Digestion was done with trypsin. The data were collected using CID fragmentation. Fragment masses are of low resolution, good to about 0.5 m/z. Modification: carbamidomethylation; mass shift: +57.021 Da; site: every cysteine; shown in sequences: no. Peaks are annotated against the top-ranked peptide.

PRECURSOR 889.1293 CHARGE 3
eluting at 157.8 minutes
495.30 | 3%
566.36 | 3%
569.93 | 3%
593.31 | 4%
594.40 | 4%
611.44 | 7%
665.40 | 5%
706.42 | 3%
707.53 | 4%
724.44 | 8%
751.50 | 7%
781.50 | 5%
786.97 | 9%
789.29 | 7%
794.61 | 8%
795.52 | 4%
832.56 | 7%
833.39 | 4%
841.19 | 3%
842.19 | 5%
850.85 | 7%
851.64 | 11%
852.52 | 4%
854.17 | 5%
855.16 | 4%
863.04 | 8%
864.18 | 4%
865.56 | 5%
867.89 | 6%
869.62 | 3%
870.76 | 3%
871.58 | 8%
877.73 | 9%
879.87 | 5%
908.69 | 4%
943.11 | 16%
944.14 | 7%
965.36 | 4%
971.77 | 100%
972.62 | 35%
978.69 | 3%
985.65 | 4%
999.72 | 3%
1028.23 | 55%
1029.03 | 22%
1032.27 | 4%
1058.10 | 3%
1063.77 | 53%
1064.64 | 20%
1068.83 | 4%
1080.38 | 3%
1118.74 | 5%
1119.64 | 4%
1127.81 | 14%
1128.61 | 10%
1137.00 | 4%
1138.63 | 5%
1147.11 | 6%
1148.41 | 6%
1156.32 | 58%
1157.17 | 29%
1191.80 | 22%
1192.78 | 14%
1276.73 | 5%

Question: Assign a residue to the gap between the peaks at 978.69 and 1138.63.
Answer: The difference is 159.94, which corresponds to cysteine (C) with carbamidomethylation, residue mass 160.03.

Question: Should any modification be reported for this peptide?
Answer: The answer is no.

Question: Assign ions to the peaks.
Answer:
- y17^2+, 971.77
- y21^2+, 1156.32
- y18^2+, 1028.23
- y19^2+, 1063.77
- y22^2+, 1191.80
- y16^2+, 943.11
- y20^2+, 1127.81
- y13^2+, 786.97
- y15-H2O^2+ or b10-NH3, 877.73
- b8, 724.44
- y6, 794.61
- y12^2+, 751.50
- b7, 611.44
- y24^2+, 1276.73
- y5, 665.40
- y9, 1138.63
- b9, 781.50
- y6 isotope, 795.52
- y8, 978.69

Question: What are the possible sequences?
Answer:
1) IGIAGQALGIAQASFECAIEYAQKR (0.99)

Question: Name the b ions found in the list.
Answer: b7, b8 and b9.

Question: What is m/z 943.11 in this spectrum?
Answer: The signal at m/z 943.11 corresponds to y16^2+, namely the last 16 residues (IAQASFECAIEYAQKR), charge 2+.

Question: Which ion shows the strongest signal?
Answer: The annotation at m/z 971.77 is y17^2+, which stands for the last 17 residues (GIAQASFECAIEYAQKR), charge 2+.